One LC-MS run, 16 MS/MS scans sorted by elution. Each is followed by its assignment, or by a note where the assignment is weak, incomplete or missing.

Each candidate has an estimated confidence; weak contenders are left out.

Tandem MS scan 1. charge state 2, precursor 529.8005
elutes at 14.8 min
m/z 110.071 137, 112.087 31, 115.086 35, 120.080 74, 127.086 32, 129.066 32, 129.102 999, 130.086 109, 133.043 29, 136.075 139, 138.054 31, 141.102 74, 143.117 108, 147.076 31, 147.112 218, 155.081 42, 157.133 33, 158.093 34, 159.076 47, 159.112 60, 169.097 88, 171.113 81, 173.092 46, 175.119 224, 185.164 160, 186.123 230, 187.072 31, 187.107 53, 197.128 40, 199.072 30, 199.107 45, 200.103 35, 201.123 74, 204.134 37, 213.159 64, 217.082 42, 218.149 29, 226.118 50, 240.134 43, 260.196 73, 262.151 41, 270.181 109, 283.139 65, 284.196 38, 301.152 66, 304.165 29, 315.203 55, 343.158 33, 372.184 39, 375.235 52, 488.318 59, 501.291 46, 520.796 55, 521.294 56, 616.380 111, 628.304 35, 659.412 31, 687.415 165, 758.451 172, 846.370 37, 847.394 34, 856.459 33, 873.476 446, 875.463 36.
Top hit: GKDAAQIISR (prob. 0.99)
Error: -1.5 ppm
Backbone bonds with an ion: 9 of 9
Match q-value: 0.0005
Labelled peaks: y8 873.476; b2 186.123; y1 175.119; y7 758.451; y6 687.415; y5 616.380; b2-NH3 169.097; b3 301.152; b3-H2O 283.139; y4 488.318; parent-NH3 2+ 521.294; parent-H2O 2+ 520.796; y3 375.235; y9 2+ 501.291; y2 262.151; b4 372.184; y1-NH3 158.093; y8-NH3 856.459; imm R-NH3 112.087

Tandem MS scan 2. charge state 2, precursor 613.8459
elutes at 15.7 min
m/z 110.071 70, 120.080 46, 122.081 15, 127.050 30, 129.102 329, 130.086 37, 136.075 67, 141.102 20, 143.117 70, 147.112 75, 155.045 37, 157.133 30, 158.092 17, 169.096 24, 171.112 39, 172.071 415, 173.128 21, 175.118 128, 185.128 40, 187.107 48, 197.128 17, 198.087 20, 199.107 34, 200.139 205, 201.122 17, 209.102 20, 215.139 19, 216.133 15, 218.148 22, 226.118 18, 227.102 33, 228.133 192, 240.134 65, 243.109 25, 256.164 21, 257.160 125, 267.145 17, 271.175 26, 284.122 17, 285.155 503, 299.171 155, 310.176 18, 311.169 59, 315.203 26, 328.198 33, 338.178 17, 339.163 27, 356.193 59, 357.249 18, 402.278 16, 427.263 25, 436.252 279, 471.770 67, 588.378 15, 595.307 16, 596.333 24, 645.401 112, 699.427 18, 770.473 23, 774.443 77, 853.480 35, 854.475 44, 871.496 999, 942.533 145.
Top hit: unassigned

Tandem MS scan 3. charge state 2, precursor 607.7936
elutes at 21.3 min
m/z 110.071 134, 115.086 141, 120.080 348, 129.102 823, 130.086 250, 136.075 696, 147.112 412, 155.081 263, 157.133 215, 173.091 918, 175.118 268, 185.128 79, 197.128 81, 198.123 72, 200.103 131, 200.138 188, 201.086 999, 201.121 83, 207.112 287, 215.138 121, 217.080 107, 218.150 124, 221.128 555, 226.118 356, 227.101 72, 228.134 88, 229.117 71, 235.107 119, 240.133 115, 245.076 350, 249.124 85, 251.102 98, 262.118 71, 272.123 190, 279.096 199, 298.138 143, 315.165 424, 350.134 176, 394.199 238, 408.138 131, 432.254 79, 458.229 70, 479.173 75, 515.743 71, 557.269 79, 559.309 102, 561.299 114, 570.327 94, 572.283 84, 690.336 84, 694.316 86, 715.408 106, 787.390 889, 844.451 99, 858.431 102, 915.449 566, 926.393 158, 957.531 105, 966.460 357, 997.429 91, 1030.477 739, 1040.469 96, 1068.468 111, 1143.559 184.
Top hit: TFGFSRDDAAK (prob. 0.75)
Labelled peaks: y1-H2O 129.102; a2 221.128; y1 147.112; y9 966.460; imm F 120.080; y1-NH3 130.086; y2-H2O 200.138; b8 926.393; y2 218.150; b10 1068.468; a10 1040.469; b9 997.429; b2 249.124; y2-NH3 201.121; y10 2+ 557.269

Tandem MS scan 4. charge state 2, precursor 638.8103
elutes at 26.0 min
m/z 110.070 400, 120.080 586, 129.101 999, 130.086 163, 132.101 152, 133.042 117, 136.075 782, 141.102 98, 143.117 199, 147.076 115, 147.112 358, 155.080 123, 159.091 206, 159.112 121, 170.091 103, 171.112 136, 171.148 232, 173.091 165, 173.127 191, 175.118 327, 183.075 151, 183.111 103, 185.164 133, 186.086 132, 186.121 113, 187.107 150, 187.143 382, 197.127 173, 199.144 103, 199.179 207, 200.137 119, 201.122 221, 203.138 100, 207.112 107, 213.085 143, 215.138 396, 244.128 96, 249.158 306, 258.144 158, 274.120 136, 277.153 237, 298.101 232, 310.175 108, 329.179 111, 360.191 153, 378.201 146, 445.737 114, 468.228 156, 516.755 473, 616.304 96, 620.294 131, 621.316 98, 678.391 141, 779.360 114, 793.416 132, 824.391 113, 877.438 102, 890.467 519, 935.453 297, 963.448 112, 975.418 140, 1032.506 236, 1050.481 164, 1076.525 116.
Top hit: EADAPDYVLQR (prob. 0.99)
Error: -2.7 ppm
Backbone bonds with an ion: 5 of 10
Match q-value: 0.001
Labelled peaks: imm Y 136.075; y7 890.467; y1 175.118; b3-H2O 298.101; a2 173.091; b2-H2O 183.075; y5 678.391; y6 793.416; y9 1076.525; y7 2+ 445.737

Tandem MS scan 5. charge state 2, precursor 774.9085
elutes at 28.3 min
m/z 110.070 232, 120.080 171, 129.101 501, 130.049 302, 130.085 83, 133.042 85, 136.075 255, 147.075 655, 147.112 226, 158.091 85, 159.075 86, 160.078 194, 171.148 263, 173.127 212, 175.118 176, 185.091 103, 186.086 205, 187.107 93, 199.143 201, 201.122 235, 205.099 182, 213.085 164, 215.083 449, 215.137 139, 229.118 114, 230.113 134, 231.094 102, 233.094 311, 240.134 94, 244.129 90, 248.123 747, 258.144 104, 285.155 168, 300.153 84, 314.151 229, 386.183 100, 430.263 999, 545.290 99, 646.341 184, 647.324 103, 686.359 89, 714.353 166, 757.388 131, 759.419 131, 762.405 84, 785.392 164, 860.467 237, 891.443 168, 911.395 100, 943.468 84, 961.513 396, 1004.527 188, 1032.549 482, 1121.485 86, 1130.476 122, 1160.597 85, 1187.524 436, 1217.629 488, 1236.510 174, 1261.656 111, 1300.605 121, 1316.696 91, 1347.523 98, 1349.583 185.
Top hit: NATGSIIESSLDKGR via the M+1 peak (prob. 0.80)
Labelled peaks: b2 186.086; y9 1004.527; y1 175.118; y8 891.443; y12 1261.656; a2 158.091; y7 762.405

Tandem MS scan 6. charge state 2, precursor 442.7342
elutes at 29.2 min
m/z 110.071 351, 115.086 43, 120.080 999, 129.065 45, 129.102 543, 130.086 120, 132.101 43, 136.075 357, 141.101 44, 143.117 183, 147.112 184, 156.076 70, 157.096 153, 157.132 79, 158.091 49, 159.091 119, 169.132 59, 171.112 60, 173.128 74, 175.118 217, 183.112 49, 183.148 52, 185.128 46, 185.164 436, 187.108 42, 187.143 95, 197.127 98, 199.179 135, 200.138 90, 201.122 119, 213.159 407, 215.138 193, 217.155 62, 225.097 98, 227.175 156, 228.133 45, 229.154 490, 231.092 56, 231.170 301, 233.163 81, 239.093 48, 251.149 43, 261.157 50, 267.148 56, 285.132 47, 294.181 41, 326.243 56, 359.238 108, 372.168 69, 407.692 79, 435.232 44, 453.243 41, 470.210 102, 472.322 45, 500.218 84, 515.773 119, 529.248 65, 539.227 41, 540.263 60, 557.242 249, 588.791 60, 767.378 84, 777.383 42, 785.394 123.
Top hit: VGGAFHSPL (prob. 0.75)
Labelled peaks: imm F 120.080; a2 129.102; y2 229.154; imm H 110.071; b2 157.096; y8 785.394; y8-H2O 767.378; y4-H2O 435.232; y1 132.101; y4 453.243

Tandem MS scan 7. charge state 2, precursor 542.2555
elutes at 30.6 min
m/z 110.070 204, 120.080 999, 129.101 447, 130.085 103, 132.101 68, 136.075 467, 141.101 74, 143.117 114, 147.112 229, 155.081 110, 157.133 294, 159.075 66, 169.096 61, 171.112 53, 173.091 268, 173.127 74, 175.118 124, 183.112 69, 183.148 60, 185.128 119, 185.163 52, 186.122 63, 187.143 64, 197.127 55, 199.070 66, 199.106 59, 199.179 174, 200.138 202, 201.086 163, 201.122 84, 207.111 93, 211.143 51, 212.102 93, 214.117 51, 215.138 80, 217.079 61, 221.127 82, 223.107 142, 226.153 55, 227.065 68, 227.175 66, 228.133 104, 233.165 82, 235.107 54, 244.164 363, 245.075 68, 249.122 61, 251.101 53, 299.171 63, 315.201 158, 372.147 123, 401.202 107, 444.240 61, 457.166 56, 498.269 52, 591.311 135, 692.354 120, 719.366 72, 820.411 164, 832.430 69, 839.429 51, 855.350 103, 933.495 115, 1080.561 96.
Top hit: EDFTFEAPK (prob. 0.99)
Error: +4.1 ppm
Backbone bonds with an ion: 7 of 8
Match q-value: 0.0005
Labelled peaks: imm F 120.080; y1-H2O 129.101; y2 244.164; y1 147.112; y3 315.201; y5 591.311; y6 692.354; y1-NH3 130.085; b2 245.075; b2-H2O 227.065; y4 444.240; a2 217.079; y2-H2O 226.153; y7 839.429

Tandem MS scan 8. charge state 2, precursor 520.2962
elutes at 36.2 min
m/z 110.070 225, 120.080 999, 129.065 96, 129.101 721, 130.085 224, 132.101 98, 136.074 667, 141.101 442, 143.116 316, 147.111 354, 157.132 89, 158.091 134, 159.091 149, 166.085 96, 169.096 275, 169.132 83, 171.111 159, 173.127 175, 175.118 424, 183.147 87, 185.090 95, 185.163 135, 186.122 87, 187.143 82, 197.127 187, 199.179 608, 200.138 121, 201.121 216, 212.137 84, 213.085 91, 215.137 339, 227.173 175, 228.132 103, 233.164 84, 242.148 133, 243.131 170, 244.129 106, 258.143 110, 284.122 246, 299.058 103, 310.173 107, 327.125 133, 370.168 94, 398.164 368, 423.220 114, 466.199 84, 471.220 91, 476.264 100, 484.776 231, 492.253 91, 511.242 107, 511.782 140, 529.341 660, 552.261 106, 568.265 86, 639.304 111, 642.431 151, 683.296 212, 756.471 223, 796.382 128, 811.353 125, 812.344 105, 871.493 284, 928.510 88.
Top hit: NAPDLGIAIR (prob. 0.45)
Labelled peaks: y5 529.341; y1 175.118; b4 398.164; y6 642.431; parent-NH3 2+ 511.782; a2 158.091; b5 511.242; a4 370.168; b6 568.265

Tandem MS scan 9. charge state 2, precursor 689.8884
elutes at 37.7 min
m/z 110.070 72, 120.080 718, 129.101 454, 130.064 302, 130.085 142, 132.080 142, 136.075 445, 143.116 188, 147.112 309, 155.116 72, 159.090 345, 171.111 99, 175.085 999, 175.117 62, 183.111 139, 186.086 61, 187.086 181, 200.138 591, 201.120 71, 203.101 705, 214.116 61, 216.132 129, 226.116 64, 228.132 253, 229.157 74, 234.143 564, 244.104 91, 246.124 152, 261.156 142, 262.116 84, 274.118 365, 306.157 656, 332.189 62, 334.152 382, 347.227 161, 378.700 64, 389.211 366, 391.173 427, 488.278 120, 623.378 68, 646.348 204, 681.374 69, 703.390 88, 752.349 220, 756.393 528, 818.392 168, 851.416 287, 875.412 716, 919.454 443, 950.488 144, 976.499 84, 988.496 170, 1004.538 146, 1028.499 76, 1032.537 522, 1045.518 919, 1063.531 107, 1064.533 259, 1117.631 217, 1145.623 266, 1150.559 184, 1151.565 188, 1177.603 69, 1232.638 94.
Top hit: RAQSVVDYLISK (prob. 0.80)
Labelled peaks: y2 234.143; b7 756.393; b9 1032.537; y1-H2O 129.101; imm Y 136.075; b8 919.454; y1 147.112; b10 1145.623; a10 1117.631; y3 347.227; a9 1004.538; y1-NH3 130.085; y2-H2O 216.132; parent-NH3 2+ 681.374; y5 623.378; b7 2+ 378.700

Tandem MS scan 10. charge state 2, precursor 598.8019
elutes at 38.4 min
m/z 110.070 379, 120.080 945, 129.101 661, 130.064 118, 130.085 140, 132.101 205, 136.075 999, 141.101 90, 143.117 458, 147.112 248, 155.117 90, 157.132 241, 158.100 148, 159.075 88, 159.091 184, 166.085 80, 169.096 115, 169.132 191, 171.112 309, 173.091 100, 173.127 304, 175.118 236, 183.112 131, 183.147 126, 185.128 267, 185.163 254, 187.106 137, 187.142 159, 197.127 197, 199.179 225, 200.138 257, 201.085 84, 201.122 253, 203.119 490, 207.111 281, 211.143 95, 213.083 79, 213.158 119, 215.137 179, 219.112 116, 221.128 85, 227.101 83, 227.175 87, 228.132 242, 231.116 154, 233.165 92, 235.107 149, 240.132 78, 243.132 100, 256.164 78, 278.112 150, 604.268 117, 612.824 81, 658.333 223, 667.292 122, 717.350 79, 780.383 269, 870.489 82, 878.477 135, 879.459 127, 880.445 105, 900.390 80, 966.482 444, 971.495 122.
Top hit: MVSVLEESFR (prob. 0.80)
Labelled peaks: imm F 120.080; a2 203.119; y8 966.482; y6 780.383; y1 175.118; b2 231.116; y7 879.459; y5 667.292

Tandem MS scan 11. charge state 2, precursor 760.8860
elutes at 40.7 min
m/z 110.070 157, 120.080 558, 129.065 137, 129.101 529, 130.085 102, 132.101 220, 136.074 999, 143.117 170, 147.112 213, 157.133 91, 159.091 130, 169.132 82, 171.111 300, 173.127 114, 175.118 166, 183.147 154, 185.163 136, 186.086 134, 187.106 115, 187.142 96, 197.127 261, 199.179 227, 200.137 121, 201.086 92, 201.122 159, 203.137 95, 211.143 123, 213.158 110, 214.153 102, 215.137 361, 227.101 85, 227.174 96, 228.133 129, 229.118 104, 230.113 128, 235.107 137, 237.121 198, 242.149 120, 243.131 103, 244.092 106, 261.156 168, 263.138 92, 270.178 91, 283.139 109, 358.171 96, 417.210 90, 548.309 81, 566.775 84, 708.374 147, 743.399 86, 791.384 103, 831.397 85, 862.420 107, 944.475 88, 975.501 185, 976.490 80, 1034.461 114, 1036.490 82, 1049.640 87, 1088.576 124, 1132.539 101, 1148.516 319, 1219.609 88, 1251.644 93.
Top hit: KSLDFAEAGDNIGAL (prob. 0.90)
Error: +3.7 ppm
Backbone bonds with an ion: 6 of 14
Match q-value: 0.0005
Labelled peaks: imm F 120.080; b11 1148.516; y1 132.101; y3-H2O 242.149; b10 1034.461; b8 862.420; b7 791.384; y2 203.137

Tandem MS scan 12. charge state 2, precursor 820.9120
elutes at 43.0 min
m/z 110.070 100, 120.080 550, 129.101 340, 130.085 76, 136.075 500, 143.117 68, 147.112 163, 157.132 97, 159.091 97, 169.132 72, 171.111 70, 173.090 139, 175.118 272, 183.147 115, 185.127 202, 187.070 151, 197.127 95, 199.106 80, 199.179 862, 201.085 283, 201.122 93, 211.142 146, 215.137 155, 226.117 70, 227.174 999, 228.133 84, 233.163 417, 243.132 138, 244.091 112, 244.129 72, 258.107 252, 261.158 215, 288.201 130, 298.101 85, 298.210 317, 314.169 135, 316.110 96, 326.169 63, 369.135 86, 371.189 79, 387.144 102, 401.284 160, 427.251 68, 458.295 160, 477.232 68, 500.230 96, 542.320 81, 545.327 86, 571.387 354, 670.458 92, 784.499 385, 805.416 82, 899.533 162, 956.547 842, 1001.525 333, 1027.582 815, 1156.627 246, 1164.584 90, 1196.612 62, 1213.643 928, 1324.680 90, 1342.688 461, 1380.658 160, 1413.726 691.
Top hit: FITDYPVEMSPLTK (prob. 0.90)
Error: -4.4 ppm
Backbone bonds with an ion: 7 of 13
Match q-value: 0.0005
Labelled peaks: imm F 120.080; imm Y 136.075; a2 233.163; y1-H2O 129.101; y9 1001.525; b2 261.158; y1 147.112; y4 458.295; y12 1380.658; y10 1164.584; y5 545.327; y7 805.416; y1-NH3 130.085; b4 477.232

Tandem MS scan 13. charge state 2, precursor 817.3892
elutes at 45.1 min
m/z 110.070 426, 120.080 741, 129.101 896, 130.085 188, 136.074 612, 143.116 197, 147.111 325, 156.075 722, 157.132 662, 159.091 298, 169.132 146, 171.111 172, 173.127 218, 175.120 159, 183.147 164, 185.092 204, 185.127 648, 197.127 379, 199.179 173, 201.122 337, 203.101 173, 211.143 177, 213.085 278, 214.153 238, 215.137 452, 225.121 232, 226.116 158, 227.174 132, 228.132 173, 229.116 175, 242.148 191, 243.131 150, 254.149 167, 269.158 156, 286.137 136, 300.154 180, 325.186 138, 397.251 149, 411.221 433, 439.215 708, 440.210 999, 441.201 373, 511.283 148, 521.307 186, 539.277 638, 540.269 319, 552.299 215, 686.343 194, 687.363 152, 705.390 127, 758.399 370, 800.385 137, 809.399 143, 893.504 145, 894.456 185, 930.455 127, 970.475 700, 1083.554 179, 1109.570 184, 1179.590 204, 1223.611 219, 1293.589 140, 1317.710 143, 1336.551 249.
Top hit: ALIDC[Carbamidomethyl]MQEFEKLH (prob. 0.75)
Labelled peaks: imm F 120.080; y1 156.075; a2 157.132; b2 185.127; imm H 110.070; y10 1336.551; y2 269.158; y3 397.251; y7 930.455

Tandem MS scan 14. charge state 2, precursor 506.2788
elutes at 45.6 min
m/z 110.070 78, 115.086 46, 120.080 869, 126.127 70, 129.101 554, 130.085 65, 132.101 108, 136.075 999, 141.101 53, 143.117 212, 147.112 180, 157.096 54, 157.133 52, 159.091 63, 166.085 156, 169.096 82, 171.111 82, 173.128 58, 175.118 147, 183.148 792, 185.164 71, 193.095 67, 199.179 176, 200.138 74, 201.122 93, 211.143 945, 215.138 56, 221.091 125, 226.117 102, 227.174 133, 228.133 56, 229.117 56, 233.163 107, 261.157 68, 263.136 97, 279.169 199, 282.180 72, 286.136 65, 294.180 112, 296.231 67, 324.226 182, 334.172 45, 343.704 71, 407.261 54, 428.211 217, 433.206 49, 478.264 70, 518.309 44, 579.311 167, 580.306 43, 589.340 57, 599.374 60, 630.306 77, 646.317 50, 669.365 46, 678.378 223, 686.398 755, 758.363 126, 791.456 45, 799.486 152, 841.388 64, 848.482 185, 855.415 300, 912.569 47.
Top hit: YGIVGDLFK (prob. 0.95)
Error: -0.6 ppm
Backbone bonds with an ion: 7 of 8
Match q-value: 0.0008
Labelled peaks: imm Y 136.075; imm F 120.080; y1-H2O 129.101; y6 678.378; y8 848.482; y1 147.112; y5 579.311; b2 221.091; y2 294.180; a2 193.095; y1-NH3 130.085; internal GDL 286.136; y3 407.261; internal GDLF 433.206; b3 334.172; y7 791.456

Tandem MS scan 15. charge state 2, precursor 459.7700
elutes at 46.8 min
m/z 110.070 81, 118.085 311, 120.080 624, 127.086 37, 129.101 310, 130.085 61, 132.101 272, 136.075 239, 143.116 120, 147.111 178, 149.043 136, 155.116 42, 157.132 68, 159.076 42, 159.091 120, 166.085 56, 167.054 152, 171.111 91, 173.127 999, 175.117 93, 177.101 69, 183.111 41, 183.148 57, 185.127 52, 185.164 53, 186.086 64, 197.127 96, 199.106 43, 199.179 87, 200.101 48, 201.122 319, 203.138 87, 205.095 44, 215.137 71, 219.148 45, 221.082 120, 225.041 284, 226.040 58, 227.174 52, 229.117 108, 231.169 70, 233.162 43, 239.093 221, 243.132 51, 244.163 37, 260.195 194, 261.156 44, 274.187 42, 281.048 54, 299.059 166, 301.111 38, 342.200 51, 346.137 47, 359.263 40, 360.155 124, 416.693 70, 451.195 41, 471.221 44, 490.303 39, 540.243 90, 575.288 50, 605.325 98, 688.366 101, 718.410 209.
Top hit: SLLDMVIK (prob. 0.99)
Error: -0.2 ppm
Backbone bonds with an ion: 6 of 7
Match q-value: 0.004
Labelled peaks: a2 173.127; b2 201.122; y1-H2O 129.101; y6 718.410; y2 260.195; y1 147.111; internal LDM 360.155; y5 605.325; y1-NH3 130.085; internal LLD 342.200; internal DMV 346.137; b2-H2O 183.111; y3 359.263; y4 490.303

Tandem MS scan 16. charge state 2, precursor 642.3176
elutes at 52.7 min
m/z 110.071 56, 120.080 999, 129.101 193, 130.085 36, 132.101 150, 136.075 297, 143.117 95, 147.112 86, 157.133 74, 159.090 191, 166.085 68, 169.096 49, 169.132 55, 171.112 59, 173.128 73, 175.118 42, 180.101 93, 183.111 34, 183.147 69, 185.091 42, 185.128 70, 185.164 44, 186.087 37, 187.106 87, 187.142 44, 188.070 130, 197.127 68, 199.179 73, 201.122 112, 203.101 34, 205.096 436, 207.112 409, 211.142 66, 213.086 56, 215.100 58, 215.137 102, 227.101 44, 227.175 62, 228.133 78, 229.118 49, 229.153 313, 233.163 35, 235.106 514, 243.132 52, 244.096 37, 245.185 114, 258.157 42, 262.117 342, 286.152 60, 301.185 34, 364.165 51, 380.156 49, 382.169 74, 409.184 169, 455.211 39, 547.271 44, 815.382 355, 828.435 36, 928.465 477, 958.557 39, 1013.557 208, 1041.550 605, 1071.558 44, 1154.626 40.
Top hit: PDGWEGLDIGPK (prob. 0.25)
Labelled peaks: y1-H2O 129.101; imm W 159.090; y1 147.112; b2 213.086; a2 185.091; y1-NH3 130.085; y8 828.435; y3 301.185

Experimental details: Sample conditions: organism: human gut metagenome; material: feces (ex vivo cultured gut microbiota). The proteins underwent trypsin digestion. Instrument = Orbitrap Exploris 480; fragmentation = HCD.